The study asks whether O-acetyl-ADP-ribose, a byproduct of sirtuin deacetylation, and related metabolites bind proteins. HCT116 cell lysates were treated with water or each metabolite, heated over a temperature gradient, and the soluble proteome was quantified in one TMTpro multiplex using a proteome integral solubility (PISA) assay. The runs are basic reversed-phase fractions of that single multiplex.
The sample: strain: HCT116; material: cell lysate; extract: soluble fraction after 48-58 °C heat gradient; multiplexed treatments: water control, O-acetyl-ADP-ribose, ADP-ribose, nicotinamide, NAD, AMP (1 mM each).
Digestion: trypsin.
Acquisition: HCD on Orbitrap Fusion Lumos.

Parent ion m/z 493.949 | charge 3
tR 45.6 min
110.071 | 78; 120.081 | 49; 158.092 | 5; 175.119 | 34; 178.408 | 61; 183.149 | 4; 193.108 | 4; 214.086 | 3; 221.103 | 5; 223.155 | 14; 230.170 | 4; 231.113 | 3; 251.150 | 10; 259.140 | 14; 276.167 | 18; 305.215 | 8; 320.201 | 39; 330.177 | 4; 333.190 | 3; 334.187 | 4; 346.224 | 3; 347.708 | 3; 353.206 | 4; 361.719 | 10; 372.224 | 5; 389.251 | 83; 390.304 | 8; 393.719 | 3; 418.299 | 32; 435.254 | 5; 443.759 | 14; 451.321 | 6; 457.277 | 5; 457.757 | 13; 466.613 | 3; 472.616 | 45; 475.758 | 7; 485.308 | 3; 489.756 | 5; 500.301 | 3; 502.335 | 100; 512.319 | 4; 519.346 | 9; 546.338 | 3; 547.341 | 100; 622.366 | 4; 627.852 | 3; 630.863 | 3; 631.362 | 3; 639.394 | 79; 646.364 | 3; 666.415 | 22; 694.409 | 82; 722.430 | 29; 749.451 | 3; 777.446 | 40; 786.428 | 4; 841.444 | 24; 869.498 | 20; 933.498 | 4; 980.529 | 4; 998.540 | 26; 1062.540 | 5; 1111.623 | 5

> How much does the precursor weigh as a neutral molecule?
1478.825 Da, found by subtracting 1.00728 from the m/z and multiplying the difference by 3.

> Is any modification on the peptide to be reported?
Yes, the peptide bears a TMTpro tag on the N-terminus and oxidation on M4.

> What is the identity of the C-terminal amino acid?
R, that is, arginine.

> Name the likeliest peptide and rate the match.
{"(tmtpro)-LEFM(ox)HILTR": 0.99}

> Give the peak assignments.
ion	m/z
immonium H	110.07
immonium F	120.08
y1-NH3	158.09
y1	175.12
int(HI-CO)	223.16
int(HI)	251.15
y2-NH3	259.14
y2	276.17
whole tag	305.22
y5^2+	320.20
y6-CH4SO^2+	361.72
y3-NH3	372.22
y3	389.25
a1	390.30
y6^2+	393.72
b1	418.30
p-CH4SO^3+	472.62
y4-NH3	485.31
b5^2+	489.76
y4	502.34
a2	519.35
b2	547.34
y5-NH3	622.37
y5	639.39
a3	666.42
b3	694.41
y6-CH4SO	722.43
b4-CH4SO	777.45
y6	786.43
b4	841.44
y7-CH4SO	869.50
y7	933.50
y8-CH4SO	998.54
y8	1062.54

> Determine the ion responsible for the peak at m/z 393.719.
The m/z 393.719 peak is y6^2+, meaning the last 6 residues (MHILTR), charge 2+.